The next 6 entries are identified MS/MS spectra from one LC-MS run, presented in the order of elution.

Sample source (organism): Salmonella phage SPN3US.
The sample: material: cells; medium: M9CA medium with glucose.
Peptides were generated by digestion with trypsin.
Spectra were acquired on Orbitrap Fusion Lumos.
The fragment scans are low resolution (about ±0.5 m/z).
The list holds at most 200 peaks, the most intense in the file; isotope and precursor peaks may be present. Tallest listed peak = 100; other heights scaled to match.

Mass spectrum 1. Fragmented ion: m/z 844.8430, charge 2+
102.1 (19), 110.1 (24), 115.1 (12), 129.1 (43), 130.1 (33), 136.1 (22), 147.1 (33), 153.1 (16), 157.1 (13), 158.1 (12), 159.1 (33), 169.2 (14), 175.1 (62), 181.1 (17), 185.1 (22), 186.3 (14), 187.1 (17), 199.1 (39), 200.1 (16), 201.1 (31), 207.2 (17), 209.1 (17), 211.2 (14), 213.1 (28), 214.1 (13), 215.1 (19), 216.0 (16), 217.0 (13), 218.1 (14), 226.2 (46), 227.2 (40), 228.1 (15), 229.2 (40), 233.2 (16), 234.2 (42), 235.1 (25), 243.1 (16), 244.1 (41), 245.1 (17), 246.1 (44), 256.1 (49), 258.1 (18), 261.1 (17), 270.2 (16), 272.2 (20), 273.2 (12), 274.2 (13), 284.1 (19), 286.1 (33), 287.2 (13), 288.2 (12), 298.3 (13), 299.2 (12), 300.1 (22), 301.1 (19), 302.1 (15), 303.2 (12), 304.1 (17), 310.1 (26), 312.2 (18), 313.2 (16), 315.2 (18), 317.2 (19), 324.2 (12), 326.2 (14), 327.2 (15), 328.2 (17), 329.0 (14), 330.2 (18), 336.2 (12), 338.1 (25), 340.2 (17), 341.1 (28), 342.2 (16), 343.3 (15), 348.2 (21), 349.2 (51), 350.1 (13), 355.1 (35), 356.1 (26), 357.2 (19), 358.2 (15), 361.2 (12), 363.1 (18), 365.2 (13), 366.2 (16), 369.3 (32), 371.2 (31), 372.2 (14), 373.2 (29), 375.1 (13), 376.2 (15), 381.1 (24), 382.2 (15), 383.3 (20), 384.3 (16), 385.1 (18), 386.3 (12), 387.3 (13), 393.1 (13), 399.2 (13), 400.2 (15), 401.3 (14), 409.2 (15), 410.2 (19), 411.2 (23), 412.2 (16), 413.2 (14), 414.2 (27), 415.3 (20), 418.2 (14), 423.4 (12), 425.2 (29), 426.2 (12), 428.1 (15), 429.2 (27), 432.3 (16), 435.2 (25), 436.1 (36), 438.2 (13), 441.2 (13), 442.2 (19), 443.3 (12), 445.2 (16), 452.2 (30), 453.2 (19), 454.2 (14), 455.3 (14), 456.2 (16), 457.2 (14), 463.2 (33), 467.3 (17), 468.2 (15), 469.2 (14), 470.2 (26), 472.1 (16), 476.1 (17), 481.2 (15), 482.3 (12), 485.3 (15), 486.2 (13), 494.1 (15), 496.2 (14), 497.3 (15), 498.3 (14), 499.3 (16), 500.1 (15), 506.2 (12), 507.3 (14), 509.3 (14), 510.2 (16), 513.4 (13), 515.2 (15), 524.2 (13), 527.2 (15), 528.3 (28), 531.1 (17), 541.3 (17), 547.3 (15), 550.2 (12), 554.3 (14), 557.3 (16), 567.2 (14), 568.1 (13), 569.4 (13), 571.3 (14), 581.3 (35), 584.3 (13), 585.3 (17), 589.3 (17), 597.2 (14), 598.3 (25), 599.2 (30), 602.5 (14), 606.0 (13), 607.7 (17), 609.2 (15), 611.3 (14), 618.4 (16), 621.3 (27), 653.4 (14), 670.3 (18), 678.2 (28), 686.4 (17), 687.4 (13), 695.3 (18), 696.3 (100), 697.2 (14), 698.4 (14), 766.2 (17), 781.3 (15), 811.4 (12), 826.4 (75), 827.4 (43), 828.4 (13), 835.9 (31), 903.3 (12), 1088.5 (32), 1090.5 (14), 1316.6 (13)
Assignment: ENEPMGGYDPYSN(deam)SK (prob. 0.95)
Elemental formula: C71H101N17O29S
Intensity explained: 19%
Observed mass: 1687.671 Da
Identified fragments: a1 = 102.1; y1-H2O = 129.1; Imm-Y = 136.1; y1 = 147.1; b2-H2O = 226.2; y2 = 234.2; b2 = 244.1; y3 = 349.2; y3 M+1 = 350.1; b3-H2O = 355.1; b3 = 373.2; y4-H2O = 418.2; y4 = 436.1; a4 = 442.2; b4-H2O = 452.2; b4 = 470.2; b5-NH3 = 584.3; y5 = 599.2; y6 = 696.3; y7 = 811.4; precursor-H2O^2+ = 835.9; y10 = 1088.5; b10 = 1090.5; y12 = 1316.6

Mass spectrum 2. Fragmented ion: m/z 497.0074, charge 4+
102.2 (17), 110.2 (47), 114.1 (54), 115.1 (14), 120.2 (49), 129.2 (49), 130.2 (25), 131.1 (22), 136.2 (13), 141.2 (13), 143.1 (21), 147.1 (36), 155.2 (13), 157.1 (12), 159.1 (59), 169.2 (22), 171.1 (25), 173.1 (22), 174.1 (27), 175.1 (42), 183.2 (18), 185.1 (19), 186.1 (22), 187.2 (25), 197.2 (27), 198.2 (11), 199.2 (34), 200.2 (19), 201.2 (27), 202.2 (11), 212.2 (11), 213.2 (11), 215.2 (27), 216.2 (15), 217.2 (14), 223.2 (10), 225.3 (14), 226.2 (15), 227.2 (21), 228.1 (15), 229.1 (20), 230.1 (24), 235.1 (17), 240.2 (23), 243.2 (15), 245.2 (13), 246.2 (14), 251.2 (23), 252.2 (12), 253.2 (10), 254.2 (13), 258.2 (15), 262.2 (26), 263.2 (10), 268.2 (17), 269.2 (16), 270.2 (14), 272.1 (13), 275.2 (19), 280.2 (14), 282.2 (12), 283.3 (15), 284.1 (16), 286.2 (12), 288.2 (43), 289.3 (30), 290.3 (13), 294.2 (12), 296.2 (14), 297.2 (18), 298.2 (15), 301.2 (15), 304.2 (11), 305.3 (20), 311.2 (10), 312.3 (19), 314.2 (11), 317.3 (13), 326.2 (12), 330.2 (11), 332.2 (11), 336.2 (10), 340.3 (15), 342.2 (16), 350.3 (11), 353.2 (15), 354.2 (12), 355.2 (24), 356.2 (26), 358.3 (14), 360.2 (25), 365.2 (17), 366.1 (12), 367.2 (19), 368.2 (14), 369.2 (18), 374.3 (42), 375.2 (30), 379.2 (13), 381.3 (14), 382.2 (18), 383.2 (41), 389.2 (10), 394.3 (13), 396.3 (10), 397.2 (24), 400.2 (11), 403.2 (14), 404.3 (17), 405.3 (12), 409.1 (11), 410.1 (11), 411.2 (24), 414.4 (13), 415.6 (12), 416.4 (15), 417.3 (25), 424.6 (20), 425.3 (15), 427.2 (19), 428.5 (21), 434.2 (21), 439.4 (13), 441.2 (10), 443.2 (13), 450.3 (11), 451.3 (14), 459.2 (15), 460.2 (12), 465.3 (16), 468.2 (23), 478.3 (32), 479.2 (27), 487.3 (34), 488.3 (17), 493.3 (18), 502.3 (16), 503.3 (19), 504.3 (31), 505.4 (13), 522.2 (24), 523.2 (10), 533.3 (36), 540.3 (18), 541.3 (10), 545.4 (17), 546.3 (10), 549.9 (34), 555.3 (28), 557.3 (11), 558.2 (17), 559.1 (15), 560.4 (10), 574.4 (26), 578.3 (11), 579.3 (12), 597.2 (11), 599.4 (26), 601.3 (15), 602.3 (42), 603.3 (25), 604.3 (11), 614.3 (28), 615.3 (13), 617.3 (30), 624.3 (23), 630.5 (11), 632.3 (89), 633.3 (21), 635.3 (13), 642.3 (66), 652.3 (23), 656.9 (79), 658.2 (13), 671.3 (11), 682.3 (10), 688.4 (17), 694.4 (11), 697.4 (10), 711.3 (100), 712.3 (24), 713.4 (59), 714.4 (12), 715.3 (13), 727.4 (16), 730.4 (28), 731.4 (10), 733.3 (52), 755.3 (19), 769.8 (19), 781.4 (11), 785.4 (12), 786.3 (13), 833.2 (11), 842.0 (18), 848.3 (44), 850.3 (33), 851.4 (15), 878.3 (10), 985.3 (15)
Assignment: TGAAGSLIDVLHHPGMNHR via the M+2 peak (prob. 0.99)
Elemental formula: C84H135N29O25S
Intensity explained: 16%
Observed mass: 1984.000 Da (M+2 peak)
Identified fragments: Imm-H = 110.2; b2 = 159.1; y1 = 175.1; b3 = 230.1; b4 = 301.2; y2 = 312.3; y9^2+ = 549.9; y4 = 557.3; y5 = 614.3; y5 M+1 = 615.3; y11^2+ = 656.9; b8 = 671.3; y6 = 711.3; y6 M+1 = 712.3; y12^2+ = 713.4; b9 = 786.3; y7 = 848.3; y8 = 985.3

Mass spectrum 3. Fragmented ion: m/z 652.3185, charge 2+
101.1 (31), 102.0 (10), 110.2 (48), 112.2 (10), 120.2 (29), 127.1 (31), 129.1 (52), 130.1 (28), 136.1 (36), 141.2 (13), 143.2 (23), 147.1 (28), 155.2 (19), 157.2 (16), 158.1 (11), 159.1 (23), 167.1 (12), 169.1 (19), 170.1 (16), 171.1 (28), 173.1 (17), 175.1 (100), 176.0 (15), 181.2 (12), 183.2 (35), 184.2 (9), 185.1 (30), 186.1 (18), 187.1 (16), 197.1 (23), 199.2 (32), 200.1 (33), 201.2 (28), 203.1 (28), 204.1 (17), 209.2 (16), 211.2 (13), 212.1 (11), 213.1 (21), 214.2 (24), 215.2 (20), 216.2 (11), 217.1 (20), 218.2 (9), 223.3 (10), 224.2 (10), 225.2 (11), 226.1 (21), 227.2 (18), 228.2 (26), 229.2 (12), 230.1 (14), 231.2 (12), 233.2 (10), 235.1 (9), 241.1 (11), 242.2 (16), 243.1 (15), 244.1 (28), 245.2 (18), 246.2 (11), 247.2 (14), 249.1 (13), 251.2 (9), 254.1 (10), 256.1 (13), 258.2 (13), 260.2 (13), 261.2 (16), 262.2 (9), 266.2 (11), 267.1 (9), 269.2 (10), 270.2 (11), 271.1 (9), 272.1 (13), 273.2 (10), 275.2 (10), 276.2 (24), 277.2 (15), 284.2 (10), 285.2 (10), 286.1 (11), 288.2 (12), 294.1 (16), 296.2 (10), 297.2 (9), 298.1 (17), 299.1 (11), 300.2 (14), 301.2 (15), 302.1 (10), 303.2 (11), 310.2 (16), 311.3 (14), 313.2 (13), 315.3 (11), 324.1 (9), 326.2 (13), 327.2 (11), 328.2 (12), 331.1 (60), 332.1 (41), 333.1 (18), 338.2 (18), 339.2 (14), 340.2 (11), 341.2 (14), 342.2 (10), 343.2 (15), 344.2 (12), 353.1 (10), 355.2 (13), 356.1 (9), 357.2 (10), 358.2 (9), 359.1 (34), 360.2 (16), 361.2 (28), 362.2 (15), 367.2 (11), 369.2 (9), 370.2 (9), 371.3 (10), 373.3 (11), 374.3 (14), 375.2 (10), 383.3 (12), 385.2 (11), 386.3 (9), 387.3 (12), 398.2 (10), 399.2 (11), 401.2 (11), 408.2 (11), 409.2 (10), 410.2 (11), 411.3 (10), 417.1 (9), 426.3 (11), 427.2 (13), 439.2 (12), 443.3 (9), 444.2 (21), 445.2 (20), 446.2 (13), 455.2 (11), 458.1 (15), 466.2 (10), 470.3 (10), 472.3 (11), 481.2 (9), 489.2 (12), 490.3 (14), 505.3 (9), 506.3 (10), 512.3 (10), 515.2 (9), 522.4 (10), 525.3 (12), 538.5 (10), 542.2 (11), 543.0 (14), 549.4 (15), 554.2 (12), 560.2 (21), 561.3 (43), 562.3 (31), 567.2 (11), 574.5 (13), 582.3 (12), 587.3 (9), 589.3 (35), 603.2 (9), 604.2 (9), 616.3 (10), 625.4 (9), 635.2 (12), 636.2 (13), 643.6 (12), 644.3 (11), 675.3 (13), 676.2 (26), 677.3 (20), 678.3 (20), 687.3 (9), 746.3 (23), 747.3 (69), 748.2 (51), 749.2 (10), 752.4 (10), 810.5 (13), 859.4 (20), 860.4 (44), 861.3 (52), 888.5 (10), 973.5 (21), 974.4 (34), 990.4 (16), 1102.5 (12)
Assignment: AMQLIADAEGQ(deam)R (prob. 0.95)
Elemental formula: C53H90N16O20S
Intensity explained: 15%
Observed mass: 1302.622 Da
Identified fragments: y1 or a2 = 175.1; b2-H2O = 185.1; b2 = 203.1; y2-H2O = 286.1; b3 = 331.1; y3-H2O = 343.2; y3 = 361.2; b4-NH3 = 427.2; b4 = 444.2; y4 = 490.3; y5 = 561.3; y6 = 676.2; y7 = 747.3; y8 = 860.4; y9 = 973.5

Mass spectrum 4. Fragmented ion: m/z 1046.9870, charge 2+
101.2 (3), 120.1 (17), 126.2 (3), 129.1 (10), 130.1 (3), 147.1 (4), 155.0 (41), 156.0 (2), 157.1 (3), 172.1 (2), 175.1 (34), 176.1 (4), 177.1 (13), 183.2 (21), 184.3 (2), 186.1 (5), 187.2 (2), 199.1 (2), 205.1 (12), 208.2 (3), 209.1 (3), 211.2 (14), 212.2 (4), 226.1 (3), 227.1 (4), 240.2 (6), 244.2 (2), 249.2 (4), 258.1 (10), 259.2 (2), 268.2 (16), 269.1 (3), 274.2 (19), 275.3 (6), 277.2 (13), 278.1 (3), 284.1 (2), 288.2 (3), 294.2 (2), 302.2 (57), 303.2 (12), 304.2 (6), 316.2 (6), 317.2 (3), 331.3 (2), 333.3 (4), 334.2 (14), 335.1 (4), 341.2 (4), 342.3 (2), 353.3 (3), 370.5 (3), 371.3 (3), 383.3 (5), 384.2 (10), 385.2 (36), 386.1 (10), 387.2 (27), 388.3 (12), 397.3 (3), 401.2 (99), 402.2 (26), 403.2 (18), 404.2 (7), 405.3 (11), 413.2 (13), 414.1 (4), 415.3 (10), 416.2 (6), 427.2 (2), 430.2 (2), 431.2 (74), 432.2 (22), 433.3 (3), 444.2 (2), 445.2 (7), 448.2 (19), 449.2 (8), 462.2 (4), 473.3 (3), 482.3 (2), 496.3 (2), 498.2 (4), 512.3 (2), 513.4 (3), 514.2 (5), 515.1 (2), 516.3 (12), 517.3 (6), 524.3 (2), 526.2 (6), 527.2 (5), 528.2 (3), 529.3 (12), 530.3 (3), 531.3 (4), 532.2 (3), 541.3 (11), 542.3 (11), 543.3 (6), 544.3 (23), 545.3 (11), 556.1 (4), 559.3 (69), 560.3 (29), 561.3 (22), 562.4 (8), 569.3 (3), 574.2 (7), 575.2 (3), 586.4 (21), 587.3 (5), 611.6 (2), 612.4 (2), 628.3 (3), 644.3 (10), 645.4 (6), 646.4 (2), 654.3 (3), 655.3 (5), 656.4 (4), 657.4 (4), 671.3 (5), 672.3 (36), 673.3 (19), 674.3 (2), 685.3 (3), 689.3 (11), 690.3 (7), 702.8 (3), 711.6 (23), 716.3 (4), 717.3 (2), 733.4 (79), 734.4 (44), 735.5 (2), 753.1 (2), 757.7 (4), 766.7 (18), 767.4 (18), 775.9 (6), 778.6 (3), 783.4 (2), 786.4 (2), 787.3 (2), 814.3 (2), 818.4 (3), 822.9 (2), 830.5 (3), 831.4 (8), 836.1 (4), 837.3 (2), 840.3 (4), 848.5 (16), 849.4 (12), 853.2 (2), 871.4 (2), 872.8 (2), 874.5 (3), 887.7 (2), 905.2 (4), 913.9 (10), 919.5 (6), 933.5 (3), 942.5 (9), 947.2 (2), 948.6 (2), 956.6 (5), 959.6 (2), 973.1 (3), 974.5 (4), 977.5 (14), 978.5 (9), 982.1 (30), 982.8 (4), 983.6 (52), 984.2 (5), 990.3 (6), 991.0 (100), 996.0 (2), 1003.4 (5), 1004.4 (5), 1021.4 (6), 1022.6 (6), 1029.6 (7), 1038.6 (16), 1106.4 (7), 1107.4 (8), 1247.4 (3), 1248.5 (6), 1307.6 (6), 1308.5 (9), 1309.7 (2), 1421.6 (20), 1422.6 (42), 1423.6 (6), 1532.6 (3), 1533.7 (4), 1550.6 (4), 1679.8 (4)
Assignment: IPGFEQPW(diox)EEDFGKPER (prob. 0.90)
Elemental formula: C95H133N23O31
Intensity explained: 34%
Observed mass: 2091.959 Da
Identified fragments: Imm-F = 120.1; y1-H2O = 157.1; y1 = 175.1; a2 = 183.2; b2 = 211.2; a3 = 240.2; b3 = 268.2; y3-NH3 = 384.2; a4 = 387.2; b4-H2O = 397.3; y3 = 401.2; y3 M+1 = 402.2; b4 = 415.3; y4-NH3 = 512.3; a5 = 516.3; b5-H2O = 526.2; y4 = 529.3; y4 M+1 = 530.3; b5 = 544.3; b5 M+1 = 545.3; y5-NH3 = 569.3; y5 = 586.4; y5 M+1 = 587.3; a6 = 644.3; b6-H2O = 654.3; b6-NH3 = 655.3; b6 = 672.3; b6 M+1 = 673.3; y11^2+ = 711.6; y6-NH3 = 716.3; y6 = 733.4; y6 M+1 = 734.4; y7 = 848.5; y14^2+ = 913.9; y8 = 977.5; y8 M+1 = 978.5; y9 = 1106.4; y10-NH3 = 1307.6; y11 = 1421.6

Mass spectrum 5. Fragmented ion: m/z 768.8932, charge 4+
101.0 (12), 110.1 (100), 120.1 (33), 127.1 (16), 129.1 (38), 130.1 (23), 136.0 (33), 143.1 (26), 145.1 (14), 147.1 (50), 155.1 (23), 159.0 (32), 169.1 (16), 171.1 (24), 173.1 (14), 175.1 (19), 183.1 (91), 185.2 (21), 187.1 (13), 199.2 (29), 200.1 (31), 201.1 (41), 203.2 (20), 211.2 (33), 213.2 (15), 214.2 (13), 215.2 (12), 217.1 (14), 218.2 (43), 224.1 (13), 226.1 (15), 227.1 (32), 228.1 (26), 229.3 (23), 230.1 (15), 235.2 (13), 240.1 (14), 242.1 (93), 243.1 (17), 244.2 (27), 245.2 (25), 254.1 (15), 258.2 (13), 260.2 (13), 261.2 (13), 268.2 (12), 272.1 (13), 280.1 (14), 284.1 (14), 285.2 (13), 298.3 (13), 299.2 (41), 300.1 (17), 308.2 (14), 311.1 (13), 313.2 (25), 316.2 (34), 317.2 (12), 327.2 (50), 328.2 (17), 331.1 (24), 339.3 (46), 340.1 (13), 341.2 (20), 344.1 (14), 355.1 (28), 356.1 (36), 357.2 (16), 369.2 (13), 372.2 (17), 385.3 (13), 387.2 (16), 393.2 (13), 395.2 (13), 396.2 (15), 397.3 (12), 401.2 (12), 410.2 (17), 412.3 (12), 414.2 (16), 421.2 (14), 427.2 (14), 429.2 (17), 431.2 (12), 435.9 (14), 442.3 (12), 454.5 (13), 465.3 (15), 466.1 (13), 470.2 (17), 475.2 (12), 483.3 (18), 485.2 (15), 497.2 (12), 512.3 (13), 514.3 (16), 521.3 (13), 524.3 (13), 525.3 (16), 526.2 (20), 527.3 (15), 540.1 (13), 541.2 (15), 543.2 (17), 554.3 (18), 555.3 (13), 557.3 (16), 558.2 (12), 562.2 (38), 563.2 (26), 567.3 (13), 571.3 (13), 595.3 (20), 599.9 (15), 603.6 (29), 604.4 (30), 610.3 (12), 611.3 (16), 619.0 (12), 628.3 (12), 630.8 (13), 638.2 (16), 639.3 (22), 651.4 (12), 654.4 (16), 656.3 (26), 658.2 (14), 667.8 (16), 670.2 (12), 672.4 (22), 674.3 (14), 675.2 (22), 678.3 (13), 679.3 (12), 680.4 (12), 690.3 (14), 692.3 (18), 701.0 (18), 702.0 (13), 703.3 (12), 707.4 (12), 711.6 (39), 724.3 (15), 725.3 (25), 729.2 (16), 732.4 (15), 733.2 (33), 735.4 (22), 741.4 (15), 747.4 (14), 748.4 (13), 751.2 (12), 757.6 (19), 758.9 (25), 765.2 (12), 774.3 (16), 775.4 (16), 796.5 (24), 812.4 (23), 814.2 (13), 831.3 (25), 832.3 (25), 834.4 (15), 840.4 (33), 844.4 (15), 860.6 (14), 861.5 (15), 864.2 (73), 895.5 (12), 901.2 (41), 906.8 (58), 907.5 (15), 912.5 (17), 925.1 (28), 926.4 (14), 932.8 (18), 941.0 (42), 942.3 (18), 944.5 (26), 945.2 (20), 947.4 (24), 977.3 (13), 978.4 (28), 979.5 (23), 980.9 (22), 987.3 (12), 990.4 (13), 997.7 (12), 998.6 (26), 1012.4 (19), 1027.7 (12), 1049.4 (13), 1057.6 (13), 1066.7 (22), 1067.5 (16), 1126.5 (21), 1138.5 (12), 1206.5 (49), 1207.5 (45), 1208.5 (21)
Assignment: SGPLQAMLAAHDGPVLGLHPMFGPDSGSLAK via the M+1 peak (prob. 0.99)
Elemental formula: C136H215N37O40S2
Intensity explained: 23%
Observed mass: 3071.544 Da (M+1 peak)
Identified fragments: Imm-H = 110.1; Imm-F = 120.1; y1-H2O = 129.1; b2 = 145.1; y1 = 147.1; y2-H2O = 200.1; y2 = 218.2; b3 = 242.1; y3 = 331.1; y7^2+ = 339.3; b4 = 355.1; y5 = 475.2; b5 = 483.3; b6 = 554.3; y6 = 562.2; y21^3+ = 711.6; y15^2+ = 757.6; y8 = 774.3; y9 = 831.3; y25^3+ = 840.4; y27^3+ = 906.8; y19^2+ = 941.0; y10 = 978.4; y21^2+ = 1066.7; y12 = 1206.5; y12 M+1 = 1207.5

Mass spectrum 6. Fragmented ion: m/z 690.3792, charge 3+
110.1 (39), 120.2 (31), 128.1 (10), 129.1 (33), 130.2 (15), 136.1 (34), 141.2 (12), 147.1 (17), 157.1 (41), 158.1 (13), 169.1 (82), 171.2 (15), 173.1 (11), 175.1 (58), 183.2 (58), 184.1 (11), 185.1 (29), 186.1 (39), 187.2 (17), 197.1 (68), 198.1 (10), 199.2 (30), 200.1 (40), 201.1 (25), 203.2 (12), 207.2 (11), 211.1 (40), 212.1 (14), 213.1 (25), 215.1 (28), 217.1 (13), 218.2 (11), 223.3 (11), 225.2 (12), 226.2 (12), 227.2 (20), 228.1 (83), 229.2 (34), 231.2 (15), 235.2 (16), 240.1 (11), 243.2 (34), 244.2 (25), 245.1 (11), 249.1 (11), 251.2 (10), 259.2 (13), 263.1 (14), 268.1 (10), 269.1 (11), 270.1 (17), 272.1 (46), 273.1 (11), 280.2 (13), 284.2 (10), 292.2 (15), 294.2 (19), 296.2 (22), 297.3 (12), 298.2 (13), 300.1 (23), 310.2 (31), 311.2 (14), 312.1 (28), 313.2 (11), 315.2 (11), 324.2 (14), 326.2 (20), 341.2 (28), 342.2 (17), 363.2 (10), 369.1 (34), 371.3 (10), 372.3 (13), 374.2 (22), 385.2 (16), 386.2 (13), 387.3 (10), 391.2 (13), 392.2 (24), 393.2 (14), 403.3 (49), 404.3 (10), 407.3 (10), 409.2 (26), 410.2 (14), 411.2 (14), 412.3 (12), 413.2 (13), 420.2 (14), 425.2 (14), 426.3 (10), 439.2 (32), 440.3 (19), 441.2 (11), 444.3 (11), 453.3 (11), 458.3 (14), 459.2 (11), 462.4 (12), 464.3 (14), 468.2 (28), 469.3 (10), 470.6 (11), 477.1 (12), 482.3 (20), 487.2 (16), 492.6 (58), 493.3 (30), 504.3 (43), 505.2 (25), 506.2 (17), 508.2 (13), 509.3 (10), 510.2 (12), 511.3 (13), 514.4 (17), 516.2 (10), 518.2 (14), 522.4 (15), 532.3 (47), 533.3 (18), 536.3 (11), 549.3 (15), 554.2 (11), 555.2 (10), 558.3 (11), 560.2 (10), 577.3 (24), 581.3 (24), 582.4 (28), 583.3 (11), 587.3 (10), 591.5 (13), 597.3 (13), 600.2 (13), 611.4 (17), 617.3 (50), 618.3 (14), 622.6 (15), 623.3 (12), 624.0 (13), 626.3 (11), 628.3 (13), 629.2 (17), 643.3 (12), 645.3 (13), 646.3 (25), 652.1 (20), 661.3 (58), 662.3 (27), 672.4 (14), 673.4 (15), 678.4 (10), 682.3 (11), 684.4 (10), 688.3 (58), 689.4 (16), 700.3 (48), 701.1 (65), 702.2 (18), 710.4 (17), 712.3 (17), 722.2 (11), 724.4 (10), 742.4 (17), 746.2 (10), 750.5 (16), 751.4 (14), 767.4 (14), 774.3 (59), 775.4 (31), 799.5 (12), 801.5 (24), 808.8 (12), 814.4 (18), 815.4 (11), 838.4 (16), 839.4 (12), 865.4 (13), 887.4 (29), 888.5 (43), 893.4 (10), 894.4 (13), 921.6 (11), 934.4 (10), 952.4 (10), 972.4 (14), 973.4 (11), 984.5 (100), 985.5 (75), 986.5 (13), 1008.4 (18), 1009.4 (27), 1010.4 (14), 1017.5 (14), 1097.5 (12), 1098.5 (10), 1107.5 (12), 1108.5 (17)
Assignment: VGDPVIEFDLPLLEEK(cam)AK (prob. 0.90)
Elemental formula: C95H153N21O30
Intensity explained: 20%
Observed mass: 2068.116 Da
Identified fragments: Imm-F = 120.2; a2 or y1-H2O = 129.1; y1 = 147.1; b2 = 157.1; y2-H2O = 200.1; y2 = 218.2; b3 = 272.1; b4 = 369.1; y3 = 403.3; y3 M+1 = 404.3; b5 = 468.2; b5 M+1 = 469.3; y4 = 532.3; y4 M+1 = 533.3; y9^2+ = 549.3; b6 = 581.3; y5 = 661.3; y5 M+1 = 662.3; b7 = 710.4; y6 = 774.3; y6 M+1 = 775.4; y13^2+ = 801.5; y7 = 887.4; b9 = 972.4; b9 M+1 = 973.4; y8 = 984.5